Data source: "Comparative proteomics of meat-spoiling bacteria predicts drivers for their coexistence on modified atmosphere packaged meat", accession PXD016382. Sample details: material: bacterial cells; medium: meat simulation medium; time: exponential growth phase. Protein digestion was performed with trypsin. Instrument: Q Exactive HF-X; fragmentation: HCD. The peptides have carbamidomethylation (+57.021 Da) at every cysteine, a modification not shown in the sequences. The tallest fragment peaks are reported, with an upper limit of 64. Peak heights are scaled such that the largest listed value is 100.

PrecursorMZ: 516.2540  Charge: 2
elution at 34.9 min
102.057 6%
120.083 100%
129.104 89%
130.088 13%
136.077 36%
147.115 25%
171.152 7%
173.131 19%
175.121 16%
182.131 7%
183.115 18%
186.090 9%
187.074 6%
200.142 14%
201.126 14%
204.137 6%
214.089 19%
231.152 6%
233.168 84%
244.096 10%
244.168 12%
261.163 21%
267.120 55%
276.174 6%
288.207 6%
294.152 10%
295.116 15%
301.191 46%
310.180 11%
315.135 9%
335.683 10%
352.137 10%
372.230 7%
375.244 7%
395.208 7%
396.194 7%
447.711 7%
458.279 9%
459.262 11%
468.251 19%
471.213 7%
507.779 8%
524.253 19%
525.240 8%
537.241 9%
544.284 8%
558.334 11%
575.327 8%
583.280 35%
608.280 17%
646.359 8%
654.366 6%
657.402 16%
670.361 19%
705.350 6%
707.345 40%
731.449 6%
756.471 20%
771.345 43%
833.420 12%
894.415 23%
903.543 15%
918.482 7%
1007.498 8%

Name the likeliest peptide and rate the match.
FLYANEM(+15.99)K
Certainty: 0.99
Also possible: none close

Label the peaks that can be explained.
F immonium (120.083), y(1)-H2O (129.104), a(2) (233.168), y(6) (771.345), y(6)-CH4SO (707.345), Y immonium (136.077), y(1) (147.115), b(2) (261.163), y(5) (608.280), y(1)-NH3 (130.088), y(2) (294.152), y(4) (537.241), int ANE (315.135), y(5)-CH4SO (544.284), E immonium (102.057)

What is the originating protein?
tRNA uridine 5-carboxymethylaminomethyl modification enzyme MnmG (mnmG, A0AAW8RDJ3, Carnobacterium divergens), residues 104 to 111 (other genes whose proteins hold it: 1).

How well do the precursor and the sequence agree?
The expected m/z is 516.2470, making the error +13.6 ppm.

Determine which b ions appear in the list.
b2.